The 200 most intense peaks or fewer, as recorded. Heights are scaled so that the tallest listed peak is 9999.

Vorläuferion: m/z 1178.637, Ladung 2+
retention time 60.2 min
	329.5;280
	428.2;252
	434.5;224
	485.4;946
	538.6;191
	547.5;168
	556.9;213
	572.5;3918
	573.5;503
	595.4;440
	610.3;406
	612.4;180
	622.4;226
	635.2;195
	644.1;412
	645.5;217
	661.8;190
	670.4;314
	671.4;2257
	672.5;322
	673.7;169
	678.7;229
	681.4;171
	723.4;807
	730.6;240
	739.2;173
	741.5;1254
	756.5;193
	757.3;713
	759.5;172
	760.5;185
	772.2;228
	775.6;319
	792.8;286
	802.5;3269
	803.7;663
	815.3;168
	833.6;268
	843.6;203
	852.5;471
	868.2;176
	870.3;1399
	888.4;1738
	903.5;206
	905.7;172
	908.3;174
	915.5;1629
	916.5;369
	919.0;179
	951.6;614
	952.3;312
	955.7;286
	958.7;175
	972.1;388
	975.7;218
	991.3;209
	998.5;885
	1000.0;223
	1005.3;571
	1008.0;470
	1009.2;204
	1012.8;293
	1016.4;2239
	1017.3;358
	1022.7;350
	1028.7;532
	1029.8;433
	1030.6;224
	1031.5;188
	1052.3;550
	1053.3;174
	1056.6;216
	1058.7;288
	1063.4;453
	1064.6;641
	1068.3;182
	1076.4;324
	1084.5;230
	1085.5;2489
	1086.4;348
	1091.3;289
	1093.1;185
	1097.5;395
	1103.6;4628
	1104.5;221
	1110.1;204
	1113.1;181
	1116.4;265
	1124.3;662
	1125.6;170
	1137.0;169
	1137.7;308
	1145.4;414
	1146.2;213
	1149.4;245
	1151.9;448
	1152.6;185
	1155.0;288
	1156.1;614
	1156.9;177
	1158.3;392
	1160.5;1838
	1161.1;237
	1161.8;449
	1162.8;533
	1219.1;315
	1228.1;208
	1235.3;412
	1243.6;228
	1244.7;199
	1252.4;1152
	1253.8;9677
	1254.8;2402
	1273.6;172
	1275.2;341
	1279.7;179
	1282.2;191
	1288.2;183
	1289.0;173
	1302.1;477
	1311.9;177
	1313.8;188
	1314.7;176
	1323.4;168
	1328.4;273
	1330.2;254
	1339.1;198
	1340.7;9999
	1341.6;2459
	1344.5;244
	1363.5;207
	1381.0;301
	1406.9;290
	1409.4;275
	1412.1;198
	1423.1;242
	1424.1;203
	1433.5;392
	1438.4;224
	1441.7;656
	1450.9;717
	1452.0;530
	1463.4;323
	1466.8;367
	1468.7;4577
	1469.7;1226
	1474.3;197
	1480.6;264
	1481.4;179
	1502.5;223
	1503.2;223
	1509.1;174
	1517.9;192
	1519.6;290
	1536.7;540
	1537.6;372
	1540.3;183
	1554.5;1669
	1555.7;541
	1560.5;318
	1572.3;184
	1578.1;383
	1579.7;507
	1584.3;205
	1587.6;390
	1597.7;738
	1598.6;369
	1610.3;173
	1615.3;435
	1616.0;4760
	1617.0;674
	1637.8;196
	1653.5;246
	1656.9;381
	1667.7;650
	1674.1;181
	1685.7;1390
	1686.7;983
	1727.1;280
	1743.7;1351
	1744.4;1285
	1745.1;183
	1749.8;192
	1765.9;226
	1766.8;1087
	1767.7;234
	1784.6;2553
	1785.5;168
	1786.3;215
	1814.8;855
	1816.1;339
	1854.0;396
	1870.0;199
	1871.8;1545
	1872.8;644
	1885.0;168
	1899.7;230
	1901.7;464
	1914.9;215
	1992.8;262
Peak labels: y4 (428.2), y5 (485.4), y6 (572.5), y7 (671.4), y8 (802.5), y9 (915.5), y10 (1028.7), y12 (1253.8), y13 (1340.7), y14 (1468.7), y15 (1616.0), y17 (1743.7), y18 (1814.8), b7 (670.4), b8 (741.5), b9 (888.4), b10 (1016.4), b11 (1103.6), b14 (1441.7), b16 (1685.7), b18 (1871.8), b6-H2O (595.4), b8-H2O (723.4), b9-H2O (870.3), b10-H2O (998.5), b11-H2O (1085.5), b17-H2O (1766.8), b18-H2O (1854.0), y6 isotope (573.5), y7 isotope (672.5), y8 isotope (803.7), y9 isotope (916.5), b10 isotope (1017.3), y10 isotope (1029.8), b11-H2O isotope (1086.4), b11 isotope (1104.5), y12 isotope (1254.8), y13 isotope (1341.6), y14 isotope (1469.7), y15 isotope (1617.0), b17-H2O isotope (1767.7), b18 isotope (1872.8)
Leading candidate: EVLLSAGAFQSPQLLMVSGVGPR
Est. probability: 50%
Alternatives: EVILSAGAFQSPQLLMVSGVGPR, probability 50%
Measured neutral mass: 2355.259 Da

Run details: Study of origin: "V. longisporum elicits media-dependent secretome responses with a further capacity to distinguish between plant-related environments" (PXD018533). organism=Verticillium longisporum. Conditions of this sample: strain: Vl43; material: culture supernatant (exoproteome); medium: simulated xylem medium; time: 4 days in test medium after 4 days pre-culture. Digestion: trypsin. Instrument: LTQ Orbitrap Velos; fragmentation: CID. Fragment masses are of low resolution, good to about 0.5 m/z.